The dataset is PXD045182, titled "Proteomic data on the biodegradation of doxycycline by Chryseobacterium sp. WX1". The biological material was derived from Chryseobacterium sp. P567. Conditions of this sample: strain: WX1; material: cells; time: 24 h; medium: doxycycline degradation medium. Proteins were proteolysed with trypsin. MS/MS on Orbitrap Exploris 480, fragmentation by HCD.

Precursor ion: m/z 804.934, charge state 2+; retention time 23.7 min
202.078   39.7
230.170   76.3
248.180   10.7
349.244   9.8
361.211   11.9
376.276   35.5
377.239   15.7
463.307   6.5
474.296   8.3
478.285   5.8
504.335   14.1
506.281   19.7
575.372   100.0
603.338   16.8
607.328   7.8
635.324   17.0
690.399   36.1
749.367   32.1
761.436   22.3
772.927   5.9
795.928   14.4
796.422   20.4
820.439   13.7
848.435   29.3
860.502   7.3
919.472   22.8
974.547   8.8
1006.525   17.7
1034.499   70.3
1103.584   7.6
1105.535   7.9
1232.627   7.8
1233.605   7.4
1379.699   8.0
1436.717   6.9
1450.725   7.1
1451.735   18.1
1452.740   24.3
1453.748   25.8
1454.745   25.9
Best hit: (+229.16)-FEENVAN(+0.98)AQK(+229.16)
Match probability: 0.99
Runners-up: n/a
Modifications: a TMT 6/10/11-plex tag on the N-terminus, deamidation on N7 and a TMT 6/10/11-plex tag on K10
Calculated monoisotopic mass: 1607.8561 Da
Matched intensity: 72%
Cleavages seen: 9 of 9
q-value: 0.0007
From protein: Damage-inducible protein DinB (EU348_10915, A0A411DMR8)
Position in protein: 85-94
Measured neutral mass: 1607.853 Da
Residues whose order the peaks leave open: none
Fragment ions: tag ion = 230.170; a1 = 349.244; y1 = 376.276; b1 = 377.239; a2 = 478.285; y2 = 504.335; b2 = 506.281; y3 = 575.372; a3 = 607.328; b3 = 635.324; y4 = 690.399; b4 = 749.367; y5 = 761.436; precursor-H2O++ = 795.928; precursor-NH3++ = 796.422; a5 = 820.439; b5 = 848.435; y6 = 860.502; b6 = 919.472; y7 = 974.547; b7 = 1034.499; y8 = 1103.584; b8 = 1105.535; y9 = 1232.627; b9 = 1233.605